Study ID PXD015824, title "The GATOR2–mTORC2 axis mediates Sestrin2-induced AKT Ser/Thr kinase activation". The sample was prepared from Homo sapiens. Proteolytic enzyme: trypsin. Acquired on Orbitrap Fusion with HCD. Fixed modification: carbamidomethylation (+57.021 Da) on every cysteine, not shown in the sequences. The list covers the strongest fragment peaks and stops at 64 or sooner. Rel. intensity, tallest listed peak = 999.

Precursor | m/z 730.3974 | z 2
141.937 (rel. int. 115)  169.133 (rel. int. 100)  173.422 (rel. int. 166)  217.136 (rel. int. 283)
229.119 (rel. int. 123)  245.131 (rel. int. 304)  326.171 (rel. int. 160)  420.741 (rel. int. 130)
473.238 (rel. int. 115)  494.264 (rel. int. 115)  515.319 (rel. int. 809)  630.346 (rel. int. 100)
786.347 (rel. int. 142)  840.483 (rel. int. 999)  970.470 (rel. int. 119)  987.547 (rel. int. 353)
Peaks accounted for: y5+ at 515.32 | y6+ at 630.35 | y8+ at 840.48 | y8++ at 420.74 | y9+ at 987.55 | b2+ at 245.13 | b4+ at 473.24 | a2+ at 217.14 | internal-VE at 229.12 | internal-PLD at 326.17
Sequence: LMVEFPLDPALSK, 90%
Formula: C68H110N14O19S; Monoisotopic mass: 1458.7792 Da; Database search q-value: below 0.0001; Protein: Pre-mRNA-splicing factor ATP-dependent RNA helicase PRP16 (DHX38, Q92620); Location: 945-957; Neutral mass: 1458.780 Da; Order not shown by the fragments: L1-M2, V3-E4, P6-L7, P9-K13